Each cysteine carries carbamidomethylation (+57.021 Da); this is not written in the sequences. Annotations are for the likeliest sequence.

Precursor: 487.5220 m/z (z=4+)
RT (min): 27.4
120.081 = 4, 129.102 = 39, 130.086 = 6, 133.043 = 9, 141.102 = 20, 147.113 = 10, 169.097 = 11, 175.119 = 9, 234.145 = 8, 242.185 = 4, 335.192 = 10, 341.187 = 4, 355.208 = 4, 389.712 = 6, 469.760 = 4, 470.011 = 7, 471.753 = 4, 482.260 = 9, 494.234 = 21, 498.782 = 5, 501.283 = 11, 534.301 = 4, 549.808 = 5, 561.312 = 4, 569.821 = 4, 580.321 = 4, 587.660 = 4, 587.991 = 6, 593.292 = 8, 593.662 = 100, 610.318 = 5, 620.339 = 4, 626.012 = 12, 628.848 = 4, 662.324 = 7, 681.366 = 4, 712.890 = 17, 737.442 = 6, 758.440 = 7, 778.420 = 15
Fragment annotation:
- y1, 175.119
- y7, 681.366
- y7++, 341.187
- y8, 778.420
- y8++, 389.712
- y11++, 580.321
- y12++, 628.848
- y14++, 712.890
- y16+++, 561.312
- y17+++, 593.662
- y18+++, 626.012
- y18++++, 469.760
- b2, 169.097
- a2, 141.102
- internal PTR, 355.208
- y18++++ isotope, 470.011
Peptide: APPTRPAPPQRPPPPSGAR
Match probability: 0.99
Molecular formula: C86H139N29O23
Error: -0.5 ppm
From protein: Synaptojanin-1 (SYNJ1, O43426)
Organism: Homo sapiens
Measured neutral mass: 1946.059 Da
Residues the ladder does not order: T4-R5, P6-A7, P9-R11, P13-A18

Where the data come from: The material is from Homo sapiens. Sample conditions: clinical group: histologically normal; time: adult; material: frontal cortex; extract: basic reversed-phase peptide fractionation; method: basic reversed-phase fractionation, LTQ Orbitrap Elite; fraction: 11. Fragmentation was done with HCD.